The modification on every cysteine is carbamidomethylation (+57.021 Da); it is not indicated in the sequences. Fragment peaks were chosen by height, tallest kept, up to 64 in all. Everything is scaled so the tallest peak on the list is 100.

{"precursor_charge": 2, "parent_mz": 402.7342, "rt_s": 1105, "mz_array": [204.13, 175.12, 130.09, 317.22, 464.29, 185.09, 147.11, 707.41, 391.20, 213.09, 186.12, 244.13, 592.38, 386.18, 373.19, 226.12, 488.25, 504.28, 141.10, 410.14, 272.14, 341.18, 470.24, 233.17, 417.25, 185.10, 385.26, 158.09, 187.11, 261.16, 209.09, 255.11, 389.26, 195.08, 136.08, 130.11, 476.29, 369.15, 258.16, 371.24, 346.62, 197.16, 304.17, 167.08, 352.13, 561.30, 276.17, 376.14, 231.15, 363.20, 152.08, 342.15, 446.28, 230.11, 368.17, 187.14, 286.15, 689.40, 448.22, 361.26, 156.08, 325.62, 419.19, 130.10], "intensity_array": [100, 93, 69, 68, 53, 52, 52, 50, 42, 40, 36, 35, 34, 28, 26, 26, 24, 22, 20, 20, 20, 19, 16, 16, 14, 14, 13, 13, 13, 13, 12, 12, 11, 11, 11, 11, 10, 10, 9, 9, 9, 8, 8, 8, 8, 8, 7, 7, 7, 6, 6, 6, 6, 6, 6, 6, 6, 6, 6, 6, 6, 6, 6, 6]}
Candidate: PDKFLGK
Confidence: 99%
Mods: none; Chemical formula: C38H61N9O10; Precursor error: -0.4 ppm; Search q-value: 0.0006; Precursor neutral mass: 803.454 Da; Peptide ends: one end was not made by the enzyme; Residues the ladder does not order: none
Interpreted peaks:
ion	m/z
y1-NH3	130.09
y1	147.11
a2	185.09
y2-H2O	186.12
y2-NH3	187.11
b2-H2O	195.08
y2	204.13
b2	213.09
internal FL-CO	233.17
internal DK	244.13
internal FL	261.16
internal KF	276.17
y3	317.22
b3	341.18
internal KFL	389.26
internal DKF	391.20
y4-H2O	446.28
y4	464.29
b4-H2O	470.24
b4	488.25
internal DKFL	504.28
y5	592.38
y6-H2O	689.40
y6	707.41

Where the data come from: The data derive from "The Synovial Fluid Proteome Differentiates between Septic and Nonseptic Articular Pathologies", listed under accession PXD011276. Species: Equus caballus. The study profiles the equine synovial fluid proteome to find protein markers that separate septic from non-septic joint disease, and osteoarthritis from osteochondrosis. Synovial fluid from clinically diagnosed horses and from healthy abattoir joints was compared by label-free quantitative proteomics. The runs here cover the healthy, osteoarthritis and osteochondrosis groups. The sample: material: synovial fluid; health: osteoarthritis; extract: ProteoMiner low-abundance protein enrichment, on-bead tryptic digest. Protease: trypsin. Instrument used: Q Exactive.